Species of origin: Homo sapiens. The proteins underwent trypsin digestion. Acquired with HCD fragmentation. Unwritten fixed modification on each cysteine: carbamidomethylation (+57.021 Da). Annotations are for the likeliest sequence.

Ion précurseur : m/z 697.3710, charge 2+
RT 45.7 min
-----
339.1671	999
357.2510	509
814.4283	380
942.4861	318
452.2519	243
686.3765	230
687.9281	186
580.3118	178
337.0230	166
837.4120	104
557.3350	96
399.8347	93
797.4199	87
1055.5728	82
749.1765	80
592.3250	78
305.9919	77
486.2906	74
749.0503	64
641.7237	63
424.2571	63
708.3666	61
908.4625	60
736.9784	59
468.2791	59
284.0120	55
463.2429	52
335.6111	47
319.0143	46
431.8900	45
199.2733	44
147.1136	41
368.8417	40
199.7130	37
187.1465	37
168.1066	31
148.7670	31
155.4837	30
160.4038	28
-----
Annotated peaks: 147.1136 = y1+ +K, 357.2510 = y3+ +PL, 486.2906 = y4+ +E, 557.3350 = y5+ +A, 686.3765 = y6+ +E, 814.4283 = y7+ +Q, 942.4861 = y8+ +Q, 1055.5728 = y9+ +L, 592.3250 = y10++ +Q, 339.1671 = b3+ +(-17.03)-QVQ, 452.2519 = b4+ +L, 580.3118 = b5+ +Q, 708.3666 = b6+ +Q, 837.4120 = b7+ +E, 908.4625 = b8+ +A, 468.2791 = y4-H2O+, 797.4199 = y7-NH3+, 463.2429 = y8-NH3++, 424.2571 = a4+
Interpretation: (-17.03)-QVQLQQEAEPLK
Probability correct: 0.99
Runners-up: none
Elemental formula: C61H100N16O21; Matched intensity: 75%; Protein match: Cip1-interacting zinc finger protein (CIZ1, Q9ULV3); Residues: 390-401; Species: Homo sapiens; Stretches of unproven order: Q1-V2, P10-L11